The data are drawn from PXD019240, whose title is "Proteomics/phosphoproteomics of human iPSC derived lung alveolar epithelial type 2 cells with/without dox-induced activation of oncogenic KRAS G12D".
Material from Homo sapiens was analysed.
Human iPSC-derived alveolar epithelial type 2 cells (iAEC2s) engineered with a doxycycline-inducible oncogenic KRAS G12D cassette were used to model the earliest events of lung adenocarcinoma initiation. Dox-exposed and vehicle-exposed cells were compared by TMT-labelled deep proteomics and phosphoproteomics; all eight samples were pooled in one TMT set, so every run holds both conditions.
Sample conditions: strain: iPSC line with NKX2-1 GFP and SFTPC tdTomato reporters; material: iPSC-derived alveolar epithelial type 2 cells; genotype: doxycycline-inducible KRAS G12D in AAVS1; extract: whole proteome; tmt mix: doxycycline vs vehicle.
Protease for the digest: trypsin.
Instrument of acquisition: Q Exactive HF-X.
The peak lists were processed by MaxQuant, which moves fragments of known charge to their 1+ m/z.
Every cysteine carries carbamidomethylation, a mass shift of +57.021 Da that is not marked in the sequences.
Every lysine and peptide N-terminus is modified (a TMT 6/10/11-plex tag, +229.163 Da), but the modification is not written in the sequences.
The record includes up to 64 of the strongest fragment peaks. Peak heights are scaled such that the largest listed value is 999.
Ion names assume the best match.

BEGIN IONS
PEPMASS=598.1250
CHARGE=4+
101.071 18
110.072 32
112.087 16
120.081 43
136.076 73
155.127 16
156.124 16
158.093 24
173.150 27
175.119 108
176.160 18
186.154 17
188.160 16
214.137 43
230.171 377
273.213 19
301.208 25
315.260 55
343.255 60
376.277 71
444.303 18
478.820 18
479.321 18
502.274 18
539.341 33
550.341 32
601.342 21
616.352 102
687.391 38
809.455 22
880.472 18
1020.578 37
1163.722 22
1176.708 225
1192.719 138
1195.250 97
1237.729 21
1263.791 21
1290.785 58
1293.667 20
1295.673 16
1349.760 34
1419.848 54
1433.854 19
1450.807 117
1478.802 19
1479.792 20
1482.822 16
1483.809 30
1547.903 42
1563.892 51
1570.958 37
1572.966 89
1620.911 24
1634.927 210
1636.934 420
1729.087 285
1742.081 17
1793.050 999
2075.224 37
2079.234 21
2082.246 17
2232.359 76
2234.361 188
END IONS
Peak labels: 376.277: y1 +K | 550.341: y3 +SS | 880.472: y6 +CAV | 1237.729: y7 +K | 1433.854: y9 +PV | 1547.903: y10 +N | 301.208: b1 +A | 478.820: b5^2 | 273.213: a1 | 1195.250: precursor^2 | 230.171: tag ion | 479.321: b5^2 M+1
Candidate: AALKNPVKCAVSSK, probability 90%
Modifications: only the fixed ones; Chemical formula: C95[13C]16H193N23[15N]4O27S; Precursor mass error: +0.5 ppm; Explained intensity: 15%; Cleavages seen: 7 of 13; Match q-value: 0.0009; Residues whose order the peaks leave open: A2-K4, P6-V7, C9-V11